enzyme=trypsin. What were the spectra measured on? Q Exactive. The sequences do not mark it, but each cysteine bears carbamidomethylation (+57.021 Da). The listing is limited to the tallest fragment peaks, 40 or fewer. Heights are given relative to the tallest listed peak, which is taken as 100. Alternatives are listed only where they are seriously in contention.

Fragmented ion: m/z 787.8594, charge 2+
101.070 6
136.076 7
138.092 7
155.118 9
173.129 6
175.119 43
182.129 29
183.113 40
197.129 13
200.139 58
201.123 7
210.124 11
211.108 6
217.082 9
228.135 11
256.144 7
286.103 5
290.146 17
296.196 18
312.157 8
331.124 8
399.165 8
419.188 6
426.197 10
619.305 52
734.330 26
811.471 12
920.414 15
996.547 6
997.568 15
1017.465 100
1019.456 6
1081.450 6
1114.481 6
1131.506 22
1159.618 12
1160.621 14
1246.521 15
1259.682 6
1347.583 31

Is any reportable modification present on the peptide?
No modifications to list.

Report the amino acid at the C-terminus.
Arginine [R].

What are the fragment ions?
{"y1 +R": 175.119, "y2 +D": 290.146, "y3 +E": 419.188, "y5 +SI": 619.305, "y6 +D": 734.330, "y7 +W": 920.414, "y8 +P": 1017.465, "y9 +N": 1131.506, "y10 +D": 1246.521, "y11 +T": 1347.583, "b2 +QV": 228.135, "y9-NH3": 1114.481, "b2-H2O": 210.124, "b2-NH3": 211.108, "b3-NH3": 312.157, "b4-H2O": 426.197, "a1": 101.070, "a2": 200.139, "VT-CO internal": 173.129, "VT-H2O internal": 183.113, "VT internal": 201.123, "TD internal": 217.082, "TDN internal": 331.124, "PWD internal": 399.165}

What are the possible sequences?
QVTDNPWDSIEDR
Match probability: 0.99

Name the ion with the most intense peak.
The ion y8 gives the peak at m/z 1017.465; it corresponds to the last 8 residues (PWDSIEDR), charge 1+.

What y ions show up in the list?
y1, y2, y3, y5, y6, y7, y8, y9, y10 and y11.